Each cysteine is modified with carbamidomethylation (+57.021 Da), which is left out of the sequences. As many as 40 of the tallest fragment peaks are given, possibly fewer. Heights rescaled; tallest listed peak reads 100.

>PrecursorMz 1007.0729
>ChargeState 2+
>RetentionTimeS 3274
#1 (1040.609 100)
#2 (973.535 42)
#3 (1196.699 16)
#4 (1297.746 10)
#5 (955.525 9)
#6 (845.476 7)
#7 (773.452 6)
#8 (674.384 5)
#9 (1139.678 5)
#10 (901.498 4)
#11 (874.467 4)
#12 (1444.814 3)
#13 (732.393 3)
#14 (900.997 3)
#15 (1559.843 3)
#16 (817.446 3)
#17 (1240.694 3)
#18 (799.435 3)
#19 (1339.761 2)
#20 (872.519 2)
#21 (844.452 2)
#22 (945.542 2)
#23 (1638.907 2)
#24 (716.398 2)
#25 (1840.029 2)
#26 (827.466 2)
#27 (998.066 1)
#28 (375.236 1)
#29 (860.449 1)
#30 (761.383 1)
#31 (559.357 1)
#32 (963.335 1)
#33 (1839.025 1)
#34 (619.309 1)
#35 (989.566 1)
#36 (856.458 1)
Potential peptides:
1. VILQDFTGVPAVVDLASLR [99%]
Mods: none
Theoretical neutral mass: 2012.1306 Da
Precursor mass error: +0.3 ppm
Cleavages seen: 14 of 18
Source protein: Aconitate hydratase A (acnA, P63433)
Stretches of unproven order: V1-I2, P10-A11, L15-A16, S17-L18
Identified fragments: y10 1040.609 | b9 973.535 | y12 1196.699 | y13 1297.746 | b9-H2O 955.525 | y7 773.452 | y6 674.384 | y11 1139.678 | y17 2+ isotope 901.498 | b8 874.467 | y14 1444.814 | y17 2+ 900.997 | y15 1559.843 | b7 817.446 | b12 1240.694 | b7-H2O 799.435 | b13 1339.761 | y8 872.519 | y16 2+ 844.452 | a9 945.542 | b16 1638.907 | b6 716.398 | b18 isotope 1840.029 | prec-H2O 2+ 998.066 | y3 375.236 | y5 559.357 | b18 1839.025 | b8-H2O 856.458

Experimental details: This sample is of Staphylococcus aureus origin. Sample details: strain: USA300 JE2; material: cells; medium: tryptic soy agar with 100 mM MgCl2; time: 24 h growth; extract: streptavidin enrichment of probe-labelled proteins. Protease for the digest: trypsin. Data were collected with CID fragmentation on LTQ Orbitrap.